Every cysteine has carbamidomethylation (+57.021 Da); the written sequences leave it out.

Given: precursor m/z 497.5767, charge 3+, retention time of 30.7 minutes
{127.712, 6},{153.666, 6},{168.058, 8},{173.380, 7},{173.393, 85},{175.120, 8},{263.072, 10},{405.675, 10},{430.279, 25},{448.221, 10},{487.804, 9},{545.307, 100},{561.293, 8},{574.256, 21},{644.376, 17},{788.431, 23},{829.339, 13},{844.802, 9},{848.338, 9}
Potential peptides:
1. M[Oxidation]DTPIEGSVDAIAR - 99%
Mass error: +0.0 ppm | Bonds covered: 7 of 13 | Protein: Putative hydrolase YutF (yutF, A0A0D8FXI2) | Taxon: Ferrimicrobium acidiphilum | Observed mass: 1489.708 Da | Stretches of unproven order: M1-D2, T3-I5, G7-S8, A11-A13
Assignments:
175.120: y1
263.072: b2
430.279: y4
545.307: y5
574.256: b5
644.376: y6
788.431: y8
829.339: b8-H2O

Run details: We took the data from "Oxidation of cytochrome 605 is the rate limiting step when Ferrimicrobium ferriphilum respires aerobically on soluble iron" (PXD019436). The sample material stems from Ferrimicrobium acidiphilum DSM 19497. Conditions of this sample: run type: fraction series; strain: DSM 19497; material: cells; fraction: basic reverse phase fraction 04. The protease used was trypsin. Note that the data were acquired on Orbitrap Fusion with HCD fragmentation.